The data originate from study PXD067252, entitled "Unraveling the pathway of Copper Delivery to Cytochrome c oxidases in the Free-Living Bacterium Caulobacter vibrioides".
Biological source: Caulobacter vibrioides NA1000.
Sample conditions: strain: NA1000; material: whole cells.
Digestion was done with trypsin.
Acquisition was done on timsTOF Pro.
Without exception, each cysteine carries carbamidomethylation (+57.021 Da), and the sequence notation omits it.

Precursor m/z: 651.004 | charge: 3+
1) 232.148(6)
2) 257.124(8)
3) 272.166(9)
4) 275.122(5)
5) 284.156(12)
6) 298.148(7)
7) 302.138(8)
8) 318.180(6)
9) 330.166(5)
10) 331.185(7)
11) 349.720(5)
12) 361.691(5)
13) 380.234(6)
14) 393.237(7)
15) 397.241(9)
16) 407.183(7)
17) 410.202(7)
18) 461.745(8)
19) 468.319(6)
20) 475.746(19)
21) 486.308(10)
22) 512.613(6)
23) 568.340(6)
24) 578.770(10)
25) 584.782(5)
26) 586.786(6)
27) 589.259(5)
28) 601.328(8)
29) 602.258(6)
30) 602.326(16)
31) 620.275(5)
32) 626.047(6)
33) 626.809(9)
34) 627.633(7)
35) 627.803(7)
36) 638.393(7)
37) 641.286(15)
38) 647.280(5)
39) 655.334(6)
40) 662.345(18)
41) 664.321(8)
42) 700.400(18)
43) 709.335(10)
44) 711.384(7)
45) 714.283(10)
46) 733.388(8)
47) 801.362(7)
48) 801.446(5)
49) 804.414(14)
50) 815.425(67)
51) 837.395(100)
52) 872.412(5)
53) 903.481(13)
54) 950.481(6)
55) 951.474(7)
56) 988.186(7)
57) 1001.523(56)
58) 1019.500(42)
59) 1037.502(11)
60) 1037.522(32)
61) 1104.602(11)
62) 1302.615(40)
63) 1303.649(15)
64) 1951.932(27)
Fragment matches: 272.166 = y2; 330.166 = internal DTI; 393.237 = b3; 410.202 = b9-H2O++; 475.746 = b10++; 486.308 = y4; 601.328 = y5; 700.400 = y6; 709.335 = b7; 815.425 = y7; 837.395 = b9; 950.481 = b10; 1001.523 = y9; 1019.500 = b11-H2O; 1037.502 = b11
Peptide call: RHVGSN[Deamidated]GAGLSVDVDTIPR, probability 90%
Molecular formula: C81H135N27O29
Calculated monoisotopic mass: 1949.9919 Da
Intensity explained: 45%
Bond coverage: 10 of 18
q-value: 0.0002
Source protein: TonB-dependent outer membrane receptor ChvT (chvT, A0A0H3CCA6)
Protein positions: 128-146
Protein's organism: Caulobacter vibrioides
Observed mass: 1949.990 Da